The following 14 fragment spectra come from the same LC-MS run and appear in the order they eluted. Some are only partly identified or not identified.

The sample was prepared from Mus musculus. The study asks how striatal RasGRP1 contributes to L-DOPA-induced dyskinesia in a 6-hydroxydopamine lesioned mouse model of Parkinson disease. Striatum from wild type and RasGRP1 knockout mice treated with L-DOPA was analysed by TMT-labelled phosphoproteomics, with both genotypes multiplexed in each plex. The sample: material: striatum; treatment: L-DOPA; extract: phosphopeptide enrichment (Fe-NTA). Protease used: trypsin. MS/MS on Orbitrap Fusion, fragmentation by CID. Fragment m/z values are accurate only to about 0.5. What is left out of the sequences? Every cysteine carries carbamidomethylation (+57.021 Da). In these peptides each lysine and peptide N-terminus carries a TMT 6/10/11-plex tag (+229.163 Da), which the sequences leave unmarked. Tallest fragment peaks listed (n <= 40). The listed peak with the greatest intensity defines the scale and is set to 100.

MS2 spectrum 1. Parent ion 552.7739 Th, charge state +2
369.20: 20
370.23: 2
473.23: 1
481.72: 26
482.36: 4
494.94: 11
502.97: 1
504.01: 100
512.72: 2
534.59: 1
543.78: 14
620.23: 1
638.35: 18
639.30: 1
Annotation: 369.20 [y3 +PPR], 638.35 [b4-98], 504.01 [parent-98(2+)], 543.78 [parent-18(2+)], 370.23 [y3 isotope], 639.30 [b4-98 isotope]
Candidate sequences:
- THTS[Phospho]PPR: 55%

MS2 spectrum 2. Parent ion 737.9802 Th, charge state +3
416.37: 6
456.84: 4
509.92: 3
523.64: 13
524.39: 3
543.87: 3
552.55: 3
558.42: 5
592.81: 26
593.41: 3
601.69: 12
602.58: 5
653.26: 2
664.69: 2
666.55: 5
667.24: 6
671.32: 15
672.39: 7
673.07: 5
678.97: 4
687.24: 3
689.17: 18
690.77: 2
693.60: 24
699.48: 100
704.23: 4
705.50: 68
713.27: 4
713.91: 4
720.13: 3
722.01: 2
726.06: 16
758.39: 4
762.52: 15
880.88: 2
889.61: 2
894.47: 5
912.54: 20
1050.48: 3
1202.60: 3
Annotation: 416.37 [y4], 671.32 [y7 +PGT], 758.39 [y8 +S], 912.54 [y10 +PG], 456.84 [y10(2+)], 693.60 [y14(2+)], 523.64 [b7(2+)], 699.48 [b10(2+) +SS[Phospho]P], 894.47 [y10-18], 1202.60 [b9-98], 601.69 [b9-98(2+)], 678.97 [b11-98(2+)], 762.52 [b12-18(2+)], 705.50 [parent-98(3+)], 672.39 [y7 isotope]
Candidate sequences:
- SGERS[Phospho]GYSS[Phospho]PGSPGTPGSR: 15%
- SGERSGY[Phospho]SS[Phospho]PGSPGTPGSR: 15%
- S[Phospho]GERSGYSS[Phospho]PGSPGTPGSR: 15%
- SGERS[Phospho]GYS[Phospho]SPGSPGTPGSR: 10%
Localization is not certain.

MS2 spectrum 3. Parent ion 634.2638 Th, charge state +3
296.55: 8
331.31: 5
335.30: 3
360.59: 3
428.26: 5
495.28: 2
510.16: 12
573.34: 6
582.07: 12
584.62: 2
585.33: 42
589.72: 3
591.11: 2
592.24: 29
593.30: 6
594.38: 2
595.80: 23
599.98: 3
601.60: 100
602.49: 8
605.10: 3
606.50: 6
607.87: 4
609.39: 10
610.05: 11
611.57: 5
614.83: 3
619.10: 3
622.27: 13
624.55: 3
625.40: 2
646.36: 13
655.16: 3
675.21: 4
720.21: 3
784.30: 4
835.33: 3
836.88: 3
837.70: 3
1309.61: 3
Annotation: 335.30 [y2 +CR], 495.28 [y3 +C], 592.24 [y4 +P], 720.21 [y5 +Q], 835.33 [y6 +D], 510.16 [y8(2+) +PS], 331.31 [b1 +T], 428.26 [b2 +P], 1309.61 [b10], 609.39 [y10-98(2+)], 582.07 [b9-18(2+)], 606.50 [b10-98(2+)], 646.36 [b10-18(2+)], 601.60 [parent-98(3+)], 593.30 [y4 isotope]
Candidate sequences:
- TPGTDT[Phospho]PSDQPCCR: 90%
- TPGT[Phospho]DTPSDQPCCR: 5%
Localization is not certain.
Molecular formula: C69[13C]4H119N21[15N]O31PS2; Mass error: +0.0 ppm; Source protein: SH3-domain GRB2-like 3 (Sh3gl3, A0A0R4J0B8); Position in protein: 278-291

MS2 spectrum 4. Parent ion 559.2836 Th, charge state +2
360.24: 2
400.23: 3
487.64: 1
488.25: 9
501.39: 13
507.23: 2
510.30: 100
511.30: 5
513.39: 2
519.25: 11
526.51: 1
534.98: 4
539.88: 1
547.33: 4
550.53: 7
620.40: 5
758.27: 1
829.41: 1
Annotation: 360.24 [y3 +ANR], 620.40 [y5 +LF], 829.41 [b5], 400.23 [b2-98], 513.39 [b3-98], 510.30 [parent-98(2+)], 550.53 [parent-18(2+)]
Candidate sequences:
- TS[Phospho]LFANR: 65%
- T[Phospho]SLFANR: 30%
Localization is not certain.
Source protein: Arf-GAP with GTPase, ANK repeat and PH domain-containing protein 2 (Agap2, Q3UHD9); Position in protein: 641-647

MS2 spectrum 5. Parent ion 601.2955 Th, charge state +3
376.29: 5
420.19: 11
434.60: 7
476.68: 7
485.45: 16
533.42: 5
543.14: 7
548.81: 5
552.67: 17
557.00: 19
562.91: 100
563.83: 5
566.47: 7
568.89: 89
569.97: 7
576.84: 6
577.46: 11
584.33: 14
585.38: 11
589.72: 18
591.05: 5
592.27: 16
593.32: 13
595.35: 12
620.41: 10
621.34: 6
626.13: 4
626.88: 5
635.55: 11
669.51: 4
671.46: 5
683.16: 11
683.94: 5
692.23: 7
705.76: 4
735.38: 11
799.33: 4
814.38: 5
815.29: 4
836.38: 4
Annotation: 420.19 [y3 +NMR], 533.42 [y4 +L], 620.41 [y5 +S], 735.38 [y6 +D], 836.38 [y7 +T], 584.33 [b3 +QIL], 671.46 [b4 +S], 592.27 [b8(2+)], 635.55 [b9(2+) +S], 814.38 [b12(2+) +LNM], 485.45 [b7-98(2+)], 568.89 [parent-98(3+)], 595.35 [parent-18(3+)]
Candidate sequences:
- QILSQS[Phospho]TDSLNMR: 70%
- QILS[Phospho]QSTDSLNMR: 20%
- QILSQST[Phospho]DSLNMR: 5%
Localization is not certain.
Source protein: Rho guanine nucleotide exchange factor 2 (Arhgef2, Q60875); Position in protein: 169-181

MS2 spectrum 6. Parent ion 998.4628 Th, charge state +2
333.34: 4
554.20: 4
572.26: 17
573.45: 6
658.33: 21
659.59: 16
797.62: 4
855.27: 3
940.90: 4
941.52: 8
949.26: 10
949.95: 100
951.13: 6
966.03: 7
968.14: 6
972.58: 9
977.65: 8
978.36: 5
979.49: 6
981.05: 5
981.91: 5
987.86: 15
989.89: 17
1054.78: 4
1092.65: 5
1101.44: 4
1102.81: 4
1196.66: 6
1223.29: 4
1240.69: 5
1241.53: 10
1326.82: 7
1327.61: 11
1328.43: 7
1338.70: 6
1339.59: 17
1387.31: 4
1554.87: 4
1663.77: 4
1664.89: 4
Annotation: 333.34 [y3 +SAR], 658.33 [y6 +PLD], 1101.44 [y11], 1326.82 [y14 +PGA], 1338.70 [b12], 1663.77 [b15 +PLD], 572.26 [b4-98], 797.62 [b7-98], 1092.65 [b10-18], 1240.69 [b12-98], 949.95 [parent-98(2+)], 573.45 [b4-98 isotope], 1664.89 [b15 isotope]
Candidate sequences:
- DSAS[Phospho]PGAASGLDPLDSAR: 75%
- DS[Phospho]ASPGAASGLDPLDSAR: 10%
Localization is not certain.
Source protein: Potassium/sodium hyperpolarization-activated cyclic nucleotide-gated channel 2 (Hcn2, O88703); Position in protein: 839-856

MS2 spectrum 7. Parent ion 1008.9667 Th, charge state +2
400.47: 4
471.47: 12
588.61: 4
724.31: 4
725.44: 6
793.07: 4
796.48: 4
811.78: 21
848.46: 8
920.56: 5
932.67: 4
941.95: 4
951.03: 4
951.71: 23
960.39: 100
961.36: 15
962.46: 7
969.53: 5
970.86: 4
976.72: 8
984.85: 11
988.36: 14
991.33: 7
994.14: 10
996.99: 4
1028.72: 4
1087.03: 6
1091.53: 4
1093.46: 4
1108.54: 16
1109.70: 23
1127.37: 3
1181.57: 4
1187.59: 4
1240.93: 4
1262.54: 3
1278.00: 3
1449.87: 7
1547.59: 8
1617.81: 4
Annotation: 1108.54 [y9], 1449.87 [y12 +SSS[Phospho]], 1617.81 [y14 +AP], 400.47 [b2 +VA], 471.47 [b3 +A], 1093.46 [b9], 1091.53 [y9-17], 811.78 [b7-98], 988.36 [b8-18], 960.39 [parent-98(2+)]
Candidate sequences:
- VAAPSSS[Phospho]PSAEAEYWR: 60%
- VAAPS[Phospho]SSPSAEAEYWR: 15%
- VAAPSS[Phospho]SPSAEAEYWR: 15%
Localization is not certain.
Source protein: Brefeldin A-inhibited guanine nucleotide-exchange protein 3 (Arfgef3, Q3UGY8); Position in protein: 1640-1655

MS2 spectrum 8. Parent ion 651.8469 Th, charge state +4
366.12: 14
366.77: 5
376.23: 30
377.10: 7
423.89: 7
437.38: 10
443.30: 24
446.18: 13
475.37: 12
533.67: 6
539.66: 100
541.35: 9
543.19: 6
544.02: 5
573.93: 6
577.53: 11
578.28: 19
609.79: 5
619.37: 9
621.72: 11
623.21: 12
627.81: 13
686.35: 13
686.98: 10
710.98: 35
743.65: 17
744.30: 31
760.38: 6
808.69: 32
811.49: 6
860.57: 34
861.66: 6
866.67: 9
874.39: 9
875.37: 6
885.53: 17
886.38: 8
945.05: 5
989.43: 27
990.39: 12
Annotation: 376.23 [y1 +K], 475.37 [y2 +V], 885.53 [y6], 443.30 [y6(2+)], 686.35 [y8(2+) +EK], 808.69 [y10(2+) +PF], 539.66 [y10(3+)], 874.39 [b5], 989.43 [b6 +D], 860.57 [b10(2+)], 811.49 [b10-98(2+)], 377.10 [y1 isotope], 875.37 [b5 isotope], 886.38 [y6 isotope], 990.39 [b6 isotope]
Candidate sequences:
- TQS[Phospho]TFDPFEKPANQVK: 55%
- TQST[Phospho]FDPFEKPANQVK: 25%
- T[Phospho]QSTFDPFEKPANQVK: 20%
Localization is not certain.
Source protein: Cyclin-dependent kinase 14 (Cdk14, O35495); Position in protein: 76-91

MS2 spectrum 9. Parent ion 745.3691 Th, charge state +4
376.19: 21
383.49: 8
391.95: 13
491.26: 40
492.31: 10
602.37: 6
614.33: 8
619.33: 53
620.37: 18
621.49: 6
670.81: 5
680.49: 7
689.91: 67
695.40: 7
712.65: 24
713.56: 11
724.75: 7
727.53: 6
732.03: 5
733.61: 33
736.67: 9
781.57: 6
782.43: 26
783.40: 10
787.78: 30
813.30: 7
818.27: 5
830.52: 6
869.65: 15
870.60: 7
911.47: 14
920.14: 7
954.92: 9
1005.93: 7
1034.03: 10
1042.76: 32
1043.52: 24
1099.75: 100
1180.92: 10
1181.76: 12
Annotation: 376.19 [y1 +K], 491.26 [y2 +D], 619.33 [y3 +Q], 782.43 [y4 +Y], 391.95 [y4(2+)], 869.65 [b13(2+)], 920.14 [b14(2+) +T], 1042.76 [b17(2+) +STG], 1180.92 [b19(2+) +LY], 602.37 [y3-17], 954.92 [b15-17(2+) or b15-18(2+)], 492.31 [y2 isotope], 620.37 [y3 isotope], 783.40 [y4 isotope]
Candidate sequences:
- QGFPDRES[Phospho]PVSDLTSTGLYQDK: 55%
- QGFPDRESPVS[Phospho]DLTSTGLYQDK: 25%
Localization is not certain.

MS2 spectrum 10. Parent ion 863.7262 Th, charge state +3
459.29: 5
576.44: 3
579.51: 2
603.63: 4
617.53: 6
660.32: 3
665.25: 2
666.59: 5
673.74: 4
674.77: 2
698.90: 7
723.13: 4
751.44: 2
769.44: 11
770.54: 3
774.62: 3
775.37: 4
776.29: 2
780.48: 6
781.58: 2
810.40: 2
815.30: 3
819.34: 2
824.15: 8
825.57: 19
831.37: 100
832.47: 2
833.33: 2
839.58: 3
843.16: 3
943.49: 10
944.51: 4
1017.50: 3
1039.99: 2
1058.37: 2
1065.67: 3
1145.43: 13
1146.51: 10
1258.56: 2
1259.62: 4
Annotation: 576.44 [y6], 780.48 [y8 +GF], 943.49 [y9 +Y], 1058.37 [y10 +D], 1145.43 [y11 +S], 1258.56 [y12 +I], 459.29 [b2 +ND], 666.59 [b9(2+)], 824.15 [b12(2+) +ISD], 769.44 [b5-98], 617.53 [b9-98(2+)], 831.37 [parent-98(3+)], 770.54 [b5-98 isotope], 781.58 [y8 isotope], 944.51 [y9 isotope], 1146.51 [y11 isotope]
Candidate sequences:
- NDLQS[Phospho]PTEHISDYGFGGVMGR: 80%
- NDLQSPT[Phospho]EHISDYGFGGVMGR: 15%
Localization is not certain.
Source protein: SLIT-ROBO Rho GTPase-activating protein 3 (Srgap3, Q812A2); Position in protein: 833-853

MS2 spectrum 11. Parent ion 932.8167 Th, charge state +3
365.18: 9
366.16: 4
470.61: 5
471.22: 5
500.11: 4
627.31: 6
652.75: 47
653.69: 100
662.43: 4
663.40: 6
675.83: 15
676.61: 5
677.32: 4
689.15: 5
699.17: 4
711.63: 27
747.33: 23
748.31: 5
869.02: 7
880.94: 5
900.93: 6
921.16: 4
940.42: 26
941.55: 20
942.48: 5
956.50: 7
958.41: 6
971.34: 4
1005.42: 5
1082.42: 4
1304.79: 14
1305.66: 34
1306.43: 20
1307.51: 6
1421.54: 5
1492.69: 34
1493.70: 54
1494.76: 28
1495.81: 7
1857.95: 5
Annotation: 500.11 [y4], 940.42 [y8], 1304.79 [y12], 652.75 [y12(2+)], 675.83 [b11(2+)], 1421.54 [b12 +A], 711.63 [b12(2+)], 1492.69 [b13 +A], 747.33 [b13(2+)], 627.31 [b5-98], 956.50 [b8-98], 662.43 [b12-98(2+)]
Candidate sequences:
- S[Phospho]VATGPMTPQAAAPPAVPPVFPEVR: 35%
- SVATGPMT[Phospho]PQAAAPPAVPPVFPEVR: 25%
- SVAT[Phospho]GPMTPQAAAPPAVPPVFPEVR: 25%
Localization is not certain.
Source protein: G protein-regulated inducer of neurite outgrowth 1 (Gprin1, Q3UNH4); Position in protein: 788-812

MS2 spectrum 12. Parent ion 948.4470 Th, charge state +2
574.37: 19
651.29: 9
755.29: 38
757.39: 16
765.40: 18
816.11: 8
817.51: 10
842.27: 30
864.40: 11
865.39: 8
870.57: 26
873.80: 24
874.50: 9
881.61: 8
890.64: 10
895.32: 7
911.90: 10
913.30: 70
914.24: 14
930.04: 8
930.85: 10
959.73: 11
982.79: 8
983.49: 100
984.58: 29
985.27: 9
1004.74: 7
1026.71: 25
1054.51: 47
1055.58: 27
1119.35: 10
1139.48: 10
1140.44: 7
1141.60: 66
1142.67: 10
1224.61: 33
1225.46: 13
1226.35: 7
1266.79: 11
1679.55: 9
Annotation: 574.37 [y5], 755.29 [y6 +T[Phospho]], 842.27 [y7 +S], 913.30 [y8 +A], 1139.48 [y10 +LL], 757.39 [b5], 870.57 [b6 +L], 983.49 [b7 +L], 1054.51 [b8 +A], 1141.60 [b9 +S], 895.32 [y8-18], 1224.61 [b10-98], 914.24 [y8 isotope], 984.58 [b7 isotope], 1055.58 [b8 isotope], 1140.44 [y10 isotope], 1142.67 [b9 isotope], 1225.46 [b10-98 isotope]
Candidate sequences:
- YGSGYLLAST[Phospho]PESEL: 60%
- YGSGYLLASTPES[Phospho]EL: 30%
Localization is not certain.
Source protein: Sodium-dependent neutral amino acid transporter SLC6A17 (Slc6a17, Q8BJI1); Position in protein: 713-727

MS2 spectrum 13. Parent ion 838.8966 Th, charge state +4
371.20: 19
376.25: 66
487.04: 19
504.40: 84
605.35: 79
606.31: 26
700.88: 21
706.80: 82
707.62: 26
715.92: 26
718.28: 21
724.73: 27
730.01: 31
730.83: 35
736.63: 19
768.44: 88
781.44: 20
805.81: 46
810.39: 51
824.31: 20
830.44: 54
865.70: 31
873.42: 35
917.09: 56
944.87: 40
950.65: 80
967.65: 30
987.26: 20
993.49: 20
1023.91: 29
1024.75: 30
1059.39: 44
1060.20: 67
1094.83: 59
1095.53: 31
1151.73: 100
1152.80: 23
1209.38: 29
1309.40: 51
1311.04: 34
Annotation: 376.25 [y1 +K], 504.40 [y2 +Q], 605.35 [y3 +T], 736.63 [y4 +M], 865.70 [y5 +E], 724.73 [b12(2+)], 781.44 [b13(2+) +I], 967.65 [b16(2+) +EQD], 1023.91 [b17(2+) +L], 1059.39 [b18(2+) +A], 1094.83 [b19(2+) +A], 1151.73 [b20(2+) +L], 1209.38 [b21(2+) +D], 1309.40 [b23(2+) +AE], 718.28 [y4-18], 715.92 [b12-18(2+)], 606.31 [y3 isotope]
Candidate sequences:
- SEPSS[Phospho]PDHGSSAIEQDLAALDAEMTQK: 60%
- SEPS[Phospho]SPDHGSSAIEQDLAALDAEMTQK: 15%
- SEPSSPDHGS[Phospho]SAIEQDLAALDAEMTQK: 10%
- SEPSSPDHGSS[Phospho]AIEQDLAALDAEMTQK: 10%
Localization is not certain.

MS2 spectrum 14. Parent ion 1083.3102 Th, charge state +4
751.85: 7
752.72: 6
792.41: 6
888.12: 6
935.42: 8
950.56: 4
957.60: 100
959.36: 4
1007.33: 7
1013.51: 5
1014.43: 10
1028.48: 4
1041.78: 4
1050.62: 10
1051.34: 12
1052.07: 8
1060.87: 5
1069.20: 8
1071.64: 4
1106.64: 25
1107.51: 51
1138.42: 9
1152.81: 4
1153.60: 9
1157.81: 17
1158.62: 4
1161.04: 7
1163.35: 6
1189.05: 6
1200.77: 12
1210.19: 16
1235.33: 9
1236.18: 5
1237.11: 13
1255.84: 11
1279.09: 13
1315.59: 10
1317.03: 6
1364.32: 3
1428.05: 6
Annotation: 1106.64 [y16(2+)], 1163.35 [y17(2+) +L], 1235.33 [y19(2+) +GS], 1279.09 [y20(2+) +S], 1237.11 [y32(3+)], 792.41 [b5], 1315.59 [b10], 1200.77 [b22-18(2+)]
Candidate sequences:
- S[Phospho]PQGLSDTGYSSDGISGSLGEIPSLIPSDEKDLLK: 60%
- SPQGLS[Phospho]DTGYSSDGISGSLGEIPSLIPSDEKDLLK: 5%
- SPQGLSDTGY[Phospho]SSDGISGSLGEIPSLIPSDEKDLLK: 5%
Localization is not certain.